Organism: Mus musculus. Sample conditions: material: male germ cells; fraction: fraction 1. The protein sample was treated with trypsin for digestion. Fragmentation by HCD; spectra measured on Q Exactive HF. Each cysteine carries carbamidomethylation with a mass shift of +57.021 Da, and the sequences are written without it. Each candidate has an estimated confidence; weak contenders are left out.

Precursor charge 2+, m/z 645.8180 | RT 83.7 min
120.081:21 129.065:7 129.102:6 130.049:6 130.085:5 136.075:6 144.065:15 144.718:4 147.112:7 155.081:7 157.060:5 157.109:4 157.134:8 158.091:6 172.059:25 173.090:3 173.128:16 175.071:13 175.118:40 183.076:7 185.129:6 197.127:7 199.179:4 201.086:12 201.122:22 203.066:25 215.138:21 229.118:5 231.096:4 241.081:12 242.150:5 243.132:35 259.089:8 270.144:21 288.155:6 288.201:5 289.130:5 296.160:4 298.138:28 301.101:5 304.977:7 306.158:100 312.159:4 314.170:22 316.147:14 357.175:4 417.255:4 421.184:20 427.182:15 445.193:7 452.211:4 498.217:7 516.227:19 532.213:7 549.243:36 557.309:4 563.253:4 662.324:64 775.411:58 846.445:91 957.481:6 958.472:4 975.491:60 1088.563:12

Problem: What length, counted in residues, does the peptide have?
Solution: A total of 11 residues.

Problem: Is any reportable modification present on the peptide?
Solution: Modified: yes (deamidation on N1).

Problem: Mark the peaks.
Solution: 175.12 [y1]; 306.16 [y2]; 421.18 [y3]; 549.24 [y4]; 662.32 [y5]; 775.41 [y6]; 846.45 [y7]; 975.49 [y8]; 1088.56 [y9]; 203.07 [b2]; 316.15 [b3]; 445.19 [b4]; 516.23 [b5]; 157.11 [y1-H2O]; 158.09 [y1-NH3]; 289.13 [y2-NH3]; 532.21 [y4-NH3]; 957.48 [y8-H2O]; 958.47 [y8-NH3]; 298.14 [b3-H2O]; 427.18 [b4-H2O]; 498.22 [b5-H2O]; 175.07 [a2]; 288.16 [a3]; 157.13 [internal AL-CO]; 173.09 [internal EA-CO]; 173.13 [internal SL-CO]; 183.08 [internal EA-H2O]; 185.13 [internal AL]; 201.09 [internal EA]; 201.12 [internal SL]; 215.14 [internal LE-CO]; 242.15 [internal LQ]; 243.13 [internal LE]; 296.16 [internal LEA-H2O]; 314.17 [internal LEA]; 357.18 [internal LQD]

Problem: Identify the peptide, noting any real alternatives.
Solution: N[+0.9840]SLEALLQDMR [high]

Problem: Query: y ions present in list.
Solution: y1, y2, y3, y4, y5, y6, y7, y8 and y9.

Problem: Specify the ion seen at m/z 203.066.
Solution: m/z 203.066 = b2; the first 2 residues (NS), charge 1+.

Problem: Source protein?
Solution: Serine/threonine-protein kinase VRK3 (Vrk3, Q8K3G5), residues 430 to 440.

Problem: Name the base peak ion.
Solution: m/z 306.158 is assigned as y2, that is, the last 2 residues (MR), charge 1+.